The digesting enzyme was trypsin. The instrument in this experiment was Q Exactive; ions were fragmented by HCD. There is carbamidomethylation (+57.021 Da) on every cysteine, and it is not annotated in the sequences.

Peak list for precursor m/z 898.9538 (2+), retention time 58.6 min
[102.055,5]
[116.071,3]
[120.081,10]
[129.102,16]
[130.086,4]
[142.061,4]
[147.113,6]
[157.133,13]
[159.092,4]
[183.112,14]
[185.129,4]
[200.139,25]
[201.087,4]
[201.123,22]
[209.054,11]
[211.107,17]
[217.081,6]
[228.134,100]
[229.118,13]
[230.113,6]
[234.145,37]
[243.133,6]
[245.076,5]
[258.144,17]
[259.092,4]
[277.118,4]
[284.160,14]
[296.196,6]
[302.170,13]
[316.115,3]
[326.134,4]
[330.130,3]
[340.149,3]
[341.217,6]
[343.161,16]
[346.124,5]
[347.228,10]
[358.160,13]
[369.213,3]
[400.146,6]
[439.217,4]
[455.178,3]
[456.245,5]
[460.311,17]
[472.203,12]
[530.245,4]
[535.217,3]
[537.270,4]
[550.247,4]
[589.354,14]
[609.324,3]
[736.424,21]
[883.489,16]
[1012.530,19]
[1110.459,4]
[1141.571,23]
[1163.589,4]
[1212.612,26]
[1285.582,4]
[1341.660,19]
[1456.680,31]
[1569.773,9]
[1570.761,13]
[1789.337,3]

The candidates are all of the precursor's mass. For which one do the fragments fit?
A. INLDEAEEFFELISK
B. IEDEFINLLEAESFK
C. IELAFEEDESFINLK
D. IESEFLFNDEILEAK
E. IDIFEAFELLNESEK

Answer: A
The b and y ion matches total 16 for A, 3 for B, 2 for C, 2 for D and 2 for E.

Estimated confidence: 99%
Explained peaks: 102.055 immonium E, 120.081 immonium F, 129.102 y1-H2O, 130.086 y1-NH3, 147.113 y1, 183.112 internal IS-H2O, 200.139 a2, 201.087 internal EA, 201.123 internal IS, 211.107 b2-NH3, 217.081 internal DE-CO, 228.134 b2, 229.118 internal LD, 234.145 y2, 243.133 internal EL, 245.076 internal DE, 259.092 internal EE, 277.118 internal EF, 316.115 internal DEA, 330.130 internal EAE, 340.149 internal LDE-H2O, 341.217 b3, 343.161 internal NLD, 347.228 y3, 358.160 internal LDE, 439.217 b4-NH3, 456.245 b4, 460.311 y4, 472.203 internal NLDE, 537.270 internal FFEL, 589.354 y5, 736.424 y6, 883.489 y7, 1012.530 y8, 1141.571 y9, 1212.612 y10, 1341.660 y11, 1456.680 y12, 1569.773 y13